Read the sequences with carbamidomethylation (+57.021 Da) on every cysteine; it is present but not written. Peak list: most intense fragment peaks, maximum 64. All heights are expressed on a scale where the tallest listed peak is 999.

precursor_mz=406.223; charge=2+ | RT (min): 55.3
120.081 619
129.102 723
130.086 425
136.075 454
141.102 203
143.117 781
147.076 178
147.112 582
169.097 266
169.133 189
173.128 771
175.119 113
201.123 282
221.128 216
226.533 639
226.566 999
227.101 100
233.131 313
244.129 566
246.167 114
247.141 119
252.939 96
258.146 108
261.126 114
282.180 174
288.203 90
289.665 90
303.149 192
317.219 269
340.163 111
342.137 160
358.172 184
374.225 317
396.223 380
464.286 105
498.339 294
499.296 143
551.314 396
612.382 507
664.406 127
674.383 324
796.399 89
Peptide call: M[Oxidation]LSFGLK
Match confidence: very high, 99%
Elemental formula: C37H62N8O10S; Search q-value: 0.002; Source protein: Capsule assembly protein Wzi (CBS1_08380, A0ABX5QTN1); Protein's organism: Fervidobacterium changbaicum; Measured neutral mass: 810.431 Da
Fragment ions:
120.081,imm F
129.102,y(1)-H2O+
130.086,y(1)-NH3+
147.112,y(1)+
233.131,a(2)+
261.126,b(2)+
317.219,y(3)+
374.225,parent-CH4SO++
464.286,y(4)+
551.314,y(5)+
664.406,y(6)+

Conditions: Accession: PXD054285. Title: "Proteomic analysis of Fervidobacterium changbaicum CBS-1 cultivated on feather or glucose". Sample organism: Fervidobacterium changbaicum. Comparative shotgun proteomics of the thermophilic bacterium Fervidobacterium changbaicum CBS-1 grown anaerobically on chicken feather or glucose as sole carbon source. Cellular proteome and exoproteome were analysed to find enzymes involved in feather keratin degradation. The sample: strain: CBS-1; genome: CP026721. Digestion was done with trypsin. Instrument of acquisition: Orbitrap Exploris 480.